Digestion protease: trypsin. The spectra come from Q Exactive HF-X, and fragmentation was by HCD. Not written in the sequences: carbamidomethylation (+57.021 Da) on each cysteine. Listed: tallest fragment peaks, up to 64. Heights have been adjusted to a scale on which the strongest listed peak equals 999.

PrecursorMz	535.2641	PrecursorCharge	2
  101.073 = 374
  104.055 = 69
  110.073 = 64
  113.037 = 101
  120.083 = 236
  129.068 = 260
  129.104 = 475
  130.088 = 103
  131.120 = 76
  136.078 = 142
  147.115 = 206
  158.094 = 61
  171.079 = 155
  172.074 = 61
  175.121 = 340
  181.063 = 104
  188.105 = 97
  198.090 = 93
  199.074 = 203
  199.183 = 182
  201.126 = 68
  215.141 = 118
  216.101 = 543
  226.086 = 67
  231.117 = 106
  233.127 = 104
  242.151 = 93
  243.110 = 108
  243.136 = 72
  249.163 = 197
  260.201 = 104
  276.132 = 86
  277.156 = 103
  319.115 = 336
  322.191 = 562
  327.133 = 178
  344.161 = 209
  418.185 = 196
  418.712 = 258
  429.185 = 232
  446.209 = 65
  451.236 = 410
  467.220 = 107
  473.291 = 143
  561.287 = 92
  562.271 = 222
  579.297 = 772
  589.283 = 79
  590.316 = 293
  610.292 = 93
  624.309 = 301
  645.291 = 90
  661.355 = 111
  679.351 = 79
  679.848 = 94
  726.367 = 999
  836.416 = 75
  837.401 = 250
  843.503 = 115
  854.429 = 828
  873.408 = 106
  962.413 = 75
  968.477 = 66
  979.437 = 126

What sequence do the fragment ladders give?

The precursor appears at m/z 535.2641 with charge 2+; its neutral mass is 1068.514 Da.

y series | from C-terminus | start H2O + H+ (19.018):
y1 175.121: +156.103 = R
y2 322.191: +147.070 = F
y3 451.236: +129.045 = E
y4 579.297: +128.061 = Q
y5 726.367: +147.070 = F
y6 854.429: +128.062 = Q
y7 968.477: +114.048 = N
Difference between MH+ and the last y ion: 101.04 = T

Here is the b series, read from the N-terminus and starting from a proton (1.007):
b2 216.101: +215.094 = tentatively N + T, or Q + S, order unknown
b3 344.161: +128.060 = Q

Peptide matched to the spectrum: TNQFQEFR, computed mass 1068.499 Da.

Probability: 99%
Ions assigned:
* 175.121 = y1
* 322.191 = y2
* 451.236 = y3
* 579.297 = y4
* 726.367 = y5
* 854.429 = y6
* 968.477 = y7
* 216.101 = b2
* 344.161 = b3
* 158.094 = y1-NH3
* 561.287 = y4-H2O
* 562.271 = y4-NH3
* 836.416 = y6-H2O
* 837.401 = y6-NH3
* 418.712 = y6-H2O^2
* 198.090 = b2-H2O
* 199.074 = b2-NH3
* 327.133 = b3-NH3
* 188.105 = a2
* 243.110 = int. NQ
* 101.073 = imm Q
* 120.083 = imm F